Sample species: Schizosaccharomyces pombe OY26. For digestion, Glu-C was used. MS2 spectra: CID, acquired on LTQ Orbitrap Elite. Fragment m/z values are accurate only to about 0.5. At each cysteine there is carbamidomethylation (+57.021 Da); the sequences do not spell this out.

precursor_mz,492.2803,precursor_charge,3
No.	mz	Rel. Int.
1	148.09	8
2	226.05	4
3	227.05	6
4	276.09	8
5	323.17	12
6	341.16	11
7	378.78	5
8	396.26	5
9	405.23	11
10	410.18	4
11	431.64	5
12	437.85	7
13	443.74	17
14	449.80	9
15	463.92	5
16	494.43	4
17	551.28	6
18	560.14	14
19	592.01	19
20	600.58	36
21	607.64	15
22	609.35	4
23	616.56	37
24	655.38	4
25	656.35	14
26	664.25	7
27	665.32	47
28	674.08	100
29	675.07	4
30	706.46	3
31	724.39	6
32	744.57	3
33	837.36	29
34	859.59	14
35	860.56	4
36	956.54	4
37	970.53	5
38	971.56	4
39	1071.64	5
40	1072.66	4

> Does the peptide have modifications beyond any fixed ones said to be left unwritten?
No, none.

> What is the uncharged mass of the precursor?
1473.819 Da, the result of (m/z minus 1.00728) times 3.

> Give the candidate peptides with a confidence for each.
KDLFIRITPDKE (prob. 99%)

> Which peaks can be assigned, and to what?
148.09 (y1), 226.05 (b2-18), 227.05 (b2-17), 276.09 (y2), 449.80 (y11^3), 494.43 (b8^2), 560.14 (y9^2), 600.58 (b10^2), 607.64 (y10-18^2), 616.56 (y10^2), 655.38 (b11-18^2), 664.25 (b11^2), 665.32 (y11-18^2 or y11-17^2), 674.08 (y11^2), 970.53 (b8-17)

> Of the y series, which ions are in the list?
y1, y2, y9, y10 and y11.

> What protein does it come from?
Heat shock protein 90 homolog (swo1, P41887), residues 61 to 72.

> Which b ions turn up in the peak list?
b8, b10 and b11.

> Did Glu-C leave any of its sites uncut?
None.